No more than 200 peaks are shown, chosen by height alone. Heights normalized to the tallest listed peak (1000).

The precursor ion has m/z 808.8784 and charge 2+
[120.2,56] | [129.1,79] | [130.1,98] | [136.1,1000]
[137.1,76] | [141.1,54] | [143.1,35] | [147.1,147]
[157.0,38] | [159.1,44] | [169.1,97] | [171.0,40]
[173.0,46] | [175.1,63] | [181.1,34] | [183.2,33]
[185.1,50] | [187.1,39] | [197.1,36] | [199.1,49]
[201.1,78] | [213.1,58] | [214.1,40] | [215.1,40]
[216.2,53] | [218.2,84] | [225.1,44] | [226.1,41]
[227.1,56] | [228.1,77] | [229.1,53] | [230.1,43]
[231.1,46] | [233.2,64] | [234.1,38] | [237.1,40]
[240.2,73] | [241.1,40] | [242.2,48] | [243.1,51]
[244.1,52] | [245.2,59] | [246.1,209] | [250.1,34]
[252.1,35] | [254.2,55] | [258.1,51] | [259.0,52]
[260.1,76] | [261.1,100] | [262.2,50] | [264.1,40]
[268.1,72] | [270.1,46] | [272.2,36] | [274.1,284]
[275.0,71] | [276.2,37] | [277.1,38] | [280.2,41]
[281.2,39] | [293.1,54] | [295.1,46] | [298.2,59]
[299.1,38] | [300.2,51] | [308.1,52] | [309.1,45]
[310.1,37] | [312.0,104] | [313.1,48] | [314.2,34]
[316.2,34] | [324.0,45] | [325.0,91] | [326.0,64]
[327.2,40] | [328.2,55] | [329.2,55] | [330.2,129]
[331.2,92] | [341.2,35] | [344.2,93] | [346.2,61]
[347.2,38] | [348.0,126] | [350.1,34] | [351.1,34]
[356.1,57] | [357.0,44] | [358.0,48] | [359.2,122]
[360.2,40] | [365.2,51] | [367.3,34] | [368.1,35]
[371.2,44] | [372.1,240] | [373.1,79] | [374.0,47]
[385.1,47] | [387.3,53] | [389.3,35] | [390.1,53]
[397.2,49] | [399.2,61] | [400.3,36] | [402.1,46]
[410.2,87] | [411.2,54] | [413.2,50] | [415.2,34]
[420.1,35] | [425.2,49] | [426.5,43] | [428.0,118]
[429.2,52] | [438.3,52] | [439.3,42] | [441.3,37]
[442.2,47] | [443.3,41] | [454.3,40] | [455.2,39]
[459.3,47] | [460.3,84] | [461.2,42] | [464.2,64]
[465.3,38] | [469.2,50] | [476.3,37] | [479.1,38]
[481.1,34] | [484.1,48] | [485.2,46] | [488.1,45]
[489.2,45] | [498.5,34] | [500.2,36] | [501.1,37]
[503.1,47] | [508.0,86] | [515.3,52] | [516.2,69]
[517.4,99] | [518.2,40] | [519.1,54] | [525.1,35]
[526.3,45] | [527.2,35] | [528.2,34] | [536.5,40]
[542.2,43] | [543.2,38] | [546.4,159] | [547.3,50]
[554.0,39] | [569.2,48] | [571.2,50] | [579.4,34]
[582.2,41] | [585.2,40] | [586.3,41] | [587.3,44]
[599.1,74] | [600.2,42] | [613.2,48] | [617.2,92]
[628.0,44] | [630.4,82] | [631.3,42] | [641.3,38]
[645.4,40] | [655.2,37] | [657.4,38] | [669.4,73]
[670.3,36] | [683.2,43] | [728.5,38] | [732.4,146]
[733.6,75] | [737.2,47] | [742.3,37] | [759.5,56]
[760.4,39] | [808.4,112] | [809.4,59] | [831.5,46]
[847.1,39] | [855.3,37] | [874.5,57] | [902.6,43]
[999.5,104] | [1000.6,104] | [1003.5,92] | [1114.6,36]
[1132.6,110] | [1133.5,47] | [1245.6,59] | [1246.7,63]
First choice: S(+79.97)GFIEEDELGSILK, probability 0.99
Modifications: phosphorylation on S1
Backbone bonds with an ion: 11 of 13
Protein's organism: Mus musculus
Measured neutral mass: 1615.742 Da
Fragment assignments: 147.1 y1 +K; 260.1 y2 +L; 460.3 y4 +SI; 517.4 y5 +G; 630.4 y6 +L; 759.5 y7 +E; 874.5 y8 +D; 1003.5 y9 +E; 1132.6 y10 +E; 225.1 b2 +S(+79.97)G; 372.1 b3 +F; 130.1 y1-NH3; 274.1 b3-H3PO4; 387.3 b4-H3PO4; 516.2 b5-H3PO4; 344.2 a3; 373.1 b3 iso1; 518.2 y5 iso1; 631.3 y6 iso1; 1133.5 y10 iso1

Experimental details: Sample: Mus musculus. Instrument for these spectra: Orbitrap Fusion Lumos. Low-resolution MS/MS; allow 0.5 m/z on fragment masses.